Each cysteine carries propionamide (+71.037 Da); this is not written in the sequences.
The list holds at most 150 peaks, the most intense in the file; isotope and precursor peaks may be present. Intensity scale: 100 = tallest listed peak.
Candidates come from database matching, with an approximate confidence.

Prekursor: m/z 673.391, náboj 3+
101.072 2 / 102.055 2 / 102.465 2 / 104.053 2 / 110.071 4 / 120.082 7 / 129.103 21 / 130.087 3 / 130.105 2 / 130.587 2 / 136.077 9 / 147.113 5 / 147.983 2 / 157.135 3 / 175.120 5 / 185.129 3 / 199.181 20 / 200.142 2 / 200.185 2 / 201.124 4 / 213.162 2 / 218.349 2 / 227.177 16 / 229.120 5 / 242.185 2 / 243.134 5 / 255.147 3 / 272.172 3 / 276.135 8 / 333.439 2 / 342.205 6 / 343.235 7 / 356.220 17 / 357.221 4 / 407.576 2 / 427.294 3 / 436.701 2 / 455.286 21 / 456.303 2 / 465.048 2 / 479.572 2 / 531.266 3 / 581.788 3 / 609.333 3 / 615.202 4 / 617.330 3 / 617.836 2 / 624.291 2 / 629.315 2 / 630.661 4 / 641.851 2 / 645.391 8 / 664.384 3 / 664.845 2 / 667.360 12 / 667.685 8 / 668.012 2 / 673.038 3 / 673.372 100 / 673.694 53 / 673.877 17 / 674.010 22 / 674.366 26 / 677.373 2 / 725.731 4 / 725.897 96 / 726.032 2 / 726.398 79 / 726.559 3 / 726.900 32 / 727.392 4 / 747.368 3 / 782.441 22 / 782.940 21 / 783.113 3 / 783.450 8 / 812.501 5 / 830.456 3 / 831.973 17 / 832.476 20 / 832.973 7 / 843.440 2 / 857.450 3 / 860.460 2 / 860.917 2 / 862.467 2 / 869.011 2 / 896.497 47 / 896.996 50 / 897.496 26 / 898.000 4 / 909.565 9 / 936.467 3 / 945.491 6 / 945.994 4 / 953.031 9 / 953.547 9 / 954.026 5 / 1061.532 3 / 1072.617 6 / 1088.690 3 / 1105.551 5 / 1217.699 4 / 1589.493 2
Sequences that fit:
- ILEVIPAPRPELSPYAPR (confident, 99%)
Molecular formula: C94H152N24O25
Explained intensity: 54%
Bonds covered: 9 of 17
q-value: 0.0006
From protein: Polyribonucleotide nucleotidyltransferase (pnp, A0A1M6B5I4)
Neutral mass: 2017.151 Da
Stretches of unproven order: P8-A16
Fragment assignments: 725.90 -> y13(2+), 726.40 -> y13(2+)+i, 897.00 -> y16(2+)+i, 896.50 -> y16(2+), 726.90 -> y13(2+)+2i, 897.50 -> y16(2+)+2i, 782.44 -> y14(2+), 782.94 -> y14(2+)+i, 455.29 -> b4, 199.18 -> a2, 832.48 -> y15(2+)+i, 831.97 -> y15(2+), 356.22 -> b3, 227.18 -> b2, 136.08 -> imm. Y, 953.03 -> y17(2+), 832.97 -> y15(2+)+2i, 342.21 -> internal-LEV, 175.12 -> y1, 229.12 -> internal-EV, 243.13 -> internal-LE, 201.12 -> internal-LS, 898.00 -> y16(2+)+3i, 357.22 -> b3+i, 427.29 -> a4, 272.17 -> y2, 255.15 -> y2-NH3, 641.85 -> y11(2+), 213.16 -> internal-VI, 102.06 -> imm. E, 200.19 -> a2+i, 677.37 -> y12(2+)

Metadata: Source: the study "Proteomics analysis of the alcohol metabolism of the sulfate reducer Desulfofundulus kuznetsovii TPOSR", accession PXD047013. The sample material stems from Desulfofundulus sp. TPOSR. Experimental condition: strain: TPOSR (DSM 110707); genome: GCF_011393055.1; material: cells; treatment: lactate (20 mM) as electron donor; time: mid-exponential phase. The peptides come from proteins digested with trypsin. Spectra from Orbitrap Exploris 480, fragmentation method HCD.